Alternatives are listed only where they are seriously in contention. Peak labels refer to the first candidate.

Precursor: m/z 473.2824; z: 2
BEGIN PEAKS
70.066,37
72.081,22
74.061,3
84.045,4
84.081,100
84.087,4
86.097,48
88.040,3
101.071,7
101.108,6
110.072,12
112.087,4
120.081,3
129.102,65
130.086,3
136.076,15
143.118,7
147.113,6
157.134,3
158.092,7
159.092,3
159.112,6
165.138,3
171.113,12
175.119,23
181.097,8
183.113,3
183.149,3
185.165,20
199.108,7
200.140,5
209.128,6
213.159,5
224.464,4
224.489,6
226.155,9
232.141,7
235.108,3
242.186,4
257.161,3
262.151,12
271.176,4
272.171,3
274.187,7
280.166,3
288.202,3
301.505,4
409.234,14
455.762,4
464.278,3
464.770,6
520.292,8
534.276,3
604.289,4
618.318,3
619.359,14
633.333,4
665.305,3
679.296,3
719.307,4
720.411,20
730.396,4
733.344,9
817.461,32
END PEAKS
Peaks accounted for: {"y1": 175.119, "y2": 288.202, "y4": 520.292, "y5": 619.359, "y6": 720.411, "y7": 817.461, "y7²⁺": 409.234, "b2": 226.155, "y1-NH3": 158.092, "y2-NH3": 271.176, "b2-NH3": 209.128, "a1": 101.108, "p-H2O²⁺": 464.278, "p-NH3²⁺": 464.770, "immonium P": 70.066, "immonium V": 72.081, "immonium T": 74.061, "immonium K-NH3": 84.081, "immonium L/I": 86.097, "immonium R-NH3": 112.087}
Likeliest peptide: KPTVTMLR (99%)
Formula: C41H76N12O11S
Calculated mass: 944.5477 Da
Precursor mass error: +2.7 ppm
Share of listed intensity explained: 55%
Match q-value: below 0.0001
Species: Streptomyces peucetius

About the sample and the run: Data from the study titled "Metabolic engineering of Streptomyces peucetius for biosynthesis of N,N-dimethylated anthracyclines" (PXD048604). Organism of origin: Streptomyces peucetius subsp. caesius. The proteins had been digested by trypsin. The fragmentation method was HCD, and the measurements were made on Q Exactive HF.